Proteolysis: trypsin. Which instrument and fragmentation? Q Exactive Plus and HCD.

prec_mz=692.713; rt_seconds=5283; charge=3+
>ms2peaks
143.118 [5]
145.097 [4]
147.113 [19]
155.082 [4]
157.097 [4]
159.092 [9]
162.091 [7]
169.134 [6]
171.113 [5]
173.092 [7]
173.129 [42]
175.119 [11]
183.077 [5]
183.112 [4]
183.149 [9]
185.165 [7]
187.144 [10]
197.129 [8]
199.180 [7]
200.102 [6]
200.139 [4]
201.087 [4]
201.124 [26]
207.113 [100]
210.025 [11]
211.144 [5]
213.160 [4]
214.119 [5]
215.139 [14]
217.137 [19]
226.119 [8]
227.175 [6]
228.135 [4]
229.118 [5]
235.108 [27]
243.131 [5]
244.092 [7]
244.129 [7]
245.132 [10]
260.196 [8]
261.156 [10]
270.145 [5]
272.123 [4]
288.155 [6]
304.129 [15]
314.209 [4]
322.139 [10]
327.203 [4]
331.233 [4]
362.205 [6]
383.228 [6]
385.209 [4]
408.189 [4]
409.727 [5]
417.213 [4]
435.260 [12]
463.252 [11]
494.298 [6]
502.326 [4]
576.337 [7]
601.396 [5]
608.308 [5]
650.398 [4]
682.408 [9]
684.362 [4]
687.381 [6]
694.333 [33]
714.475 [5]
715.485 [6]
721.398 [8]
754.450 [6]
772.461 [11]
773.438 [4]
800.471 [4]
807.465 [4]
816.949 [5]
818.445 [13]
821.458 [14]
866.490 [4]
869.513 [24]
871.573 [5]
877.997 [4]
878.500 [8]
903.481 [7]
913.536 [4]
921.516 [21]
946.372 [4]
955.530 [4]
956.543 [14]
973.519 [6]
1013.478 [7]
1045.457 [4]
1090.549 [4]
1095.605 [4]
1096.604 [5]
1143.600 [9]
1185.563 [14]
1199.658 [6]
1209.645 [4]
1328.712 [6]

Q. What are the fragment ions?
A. 147.113 = y1, 261.156 = y2, 362.205 = y3, 463.252 = y4, 576.337 = y5, 772.461 = y7, 869.513 = y8, 435.260 = y8++, 956.543 = y9, 1199.658 = y11, 1328.712 = y12, 721.398 = y13++, 821.458 = y15++, 877.997 = y16++, 921.516 = y17++, 235.108 = b2, 322.139 = b3, 244.129 = y2-NH3, 173.092 = y3-NH3++, 754.450 = y7-H2O, 304.129 = b3-H2O, 417.213 = b4-H2O, 207.113 = a2, 270.145 = internal SIS-H2O, 288.155 = internal SIS, 314.209 = internal ISI, 878.500 = y16++ 13C

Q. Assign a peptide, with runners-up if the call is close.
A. SFSISILEDKSPPVITTNK (confident, 99%)

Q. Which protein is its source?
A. Isoform 2 of Extracellular matrix organizing protein FRAS1 (FRAS1, Q86XX4-2), residues 2188 to 2206.

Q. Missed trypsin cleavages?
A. It contains 1, located after K10.

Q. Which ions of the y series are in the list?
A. y1, y2, y3, y4, y5, y7, y8, y9, y11, y12, y13, y15, y16 and y17.

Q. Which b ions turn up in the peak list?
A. b2 and b3.